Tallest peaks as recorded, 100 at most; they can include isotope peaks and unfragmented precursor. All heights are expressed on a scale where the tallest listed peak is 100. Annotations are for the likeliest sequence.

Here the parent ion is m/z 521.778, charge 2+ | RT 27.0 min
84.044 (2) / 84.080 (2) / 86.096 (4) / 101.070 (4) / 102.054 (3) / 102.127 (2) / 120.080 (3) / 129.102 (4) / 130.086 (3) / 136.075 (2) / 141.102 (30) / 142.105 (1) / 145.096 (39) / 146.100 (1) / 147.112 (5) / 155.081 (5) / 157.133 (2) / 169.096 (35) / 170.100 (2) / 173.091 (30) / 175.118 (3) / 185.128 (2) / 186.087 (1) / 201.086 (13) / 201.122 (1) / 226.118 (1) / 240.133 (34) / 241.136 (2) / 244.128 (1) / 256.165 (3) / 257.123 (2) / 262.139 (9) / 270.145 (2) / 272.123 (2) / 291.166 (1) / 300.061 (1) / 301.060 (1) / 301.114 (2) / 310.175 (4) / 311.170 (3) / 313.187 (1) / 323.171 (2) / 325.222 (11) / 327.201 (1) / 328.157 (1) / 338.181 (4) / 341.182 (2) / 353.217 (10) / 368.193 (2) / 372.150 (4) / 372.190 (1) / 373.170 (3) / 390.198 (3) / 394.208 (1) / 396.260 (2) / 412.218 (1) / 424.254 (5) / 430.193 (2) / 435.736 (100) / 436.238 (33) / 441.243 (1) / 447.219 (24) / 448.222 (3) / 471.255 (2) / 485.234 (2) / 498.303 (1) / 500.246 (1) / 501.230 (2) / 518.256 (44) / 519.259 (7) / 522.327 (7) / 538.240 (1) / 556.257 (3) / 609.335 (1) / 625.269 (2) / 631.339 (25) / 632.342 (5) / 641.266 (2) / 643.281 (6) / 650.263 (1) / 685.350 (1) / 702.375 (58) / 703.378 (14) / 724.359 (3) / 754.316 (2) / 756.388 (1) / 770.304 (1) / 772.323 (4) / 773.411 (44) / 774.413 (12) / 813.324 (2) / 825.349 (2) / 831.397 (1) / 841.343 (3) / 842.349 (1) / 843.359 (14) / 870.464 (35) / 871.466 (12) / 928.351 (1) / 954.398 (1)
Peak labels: y1 147.11, y2 262.14, y3 390.20, y4 447.22, y5 518.26, y6 631.34, y7 702.38, y8 773.41, y9 870.46, y9(2+) 435.74, y10(2+) 471.26, b2 173.09, b3 270.15, b4 341.18, b5 412.22, y1-18 129.10, y1-17 130.09, y2-18 244.13, y3-18 372.19, y3-17 373.17, y4-17 430.19, y5-18 500.25, y5-17 501.23, y7-17 685.35, y8-17 756.39, b2-18 155.08, b4-18 323.17, b5-18 394.21, a2 145.10, a4 313.19, int(AP-28) 141.10, int(AI-28) 157.13, int(AP) 169.10, int(AI) 185.13, int(GQ) 186.09, int(APA) 240.13, int(AAI) 256.17, int(AGQ) 257.12, int(GQD) 301.11, int(APAA) 311.17, int(AAIA) 327.20, int(PAAI) 353.22, int(AGQD) 372.15, int(PAAIA) 424.25, Imm-Q-17 84.04, Imm-K-17 84.08, Imm-L/I 86.10, Imm-Q 101.07, int(AP-28) 13C 142.11, a2 13C 146.10, int(AP) 13C 170.10, int(APA) 13C 241.14, y9(2+) 13C 436.24, y4 13C 448.22, y5 13C 519.26, y6 13C 632.34, y7 13C 703.38, y8 13C 774.41, y9 13C 871.47
Suggested sequence: TAPAAIAGQDK
Probability correct: 0.99
Modifications: none; Elemental formula: C44H75N13O16; Intensity explained: 85%; Species: Methanococcus maripaludis; Neutral mass: 1041.541 Da; Specificity: one end was not made by the enzyme

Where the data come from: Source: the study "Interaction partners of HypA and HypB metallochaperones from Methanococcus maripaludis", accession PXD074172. Species sampled: Methanococcus maripaludis. The sample: material: Strep-Tactin affinity-purified protein complexes. The peptides come from proteins digested with trypsin. The instrument used was Orbitrap Fusion Lumos.